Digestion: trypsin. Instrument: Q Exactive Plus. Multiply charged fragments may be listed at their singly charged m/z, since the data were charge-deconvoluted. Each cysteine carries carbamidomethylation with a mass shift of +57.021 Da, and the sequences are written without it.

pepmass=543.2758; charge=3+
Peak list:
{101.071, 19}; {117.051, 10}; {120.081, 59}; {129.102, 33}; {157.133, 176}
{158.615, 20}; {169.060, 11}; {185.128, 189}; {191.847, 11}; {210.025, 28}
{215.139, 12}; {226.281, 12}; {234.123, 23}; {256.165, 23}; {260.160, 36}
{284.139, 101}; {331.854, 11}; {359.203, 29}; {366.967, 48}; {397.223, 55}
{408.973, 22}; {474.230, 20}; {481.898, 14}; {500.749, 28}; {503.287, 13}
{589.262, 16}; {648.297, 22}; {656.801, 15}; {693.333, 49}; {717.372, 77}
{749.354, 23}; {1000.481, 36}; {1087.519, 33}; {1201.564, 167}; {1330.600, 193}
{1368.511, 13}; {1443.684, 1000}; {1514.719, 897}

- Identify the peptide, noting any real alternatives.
  IALENSPWKDDSPR 99%

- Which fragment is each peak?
  157.133 is a2; 185.128 is b2; 284.139 is internal PW; 359.203 is y3; 474.230 is y4; 481.898 is y12³⁺; 500.749 is y8²⁺; 589.262 is y5; 656.801 is y11-H2O²⁺; 749.354 is y13-NH3²⁺; 1000.481 is y8; 1087.519 is y9; 1201.564 is y10; 1330.600 is y11; 1443.684 is y12; 1514.719 is y13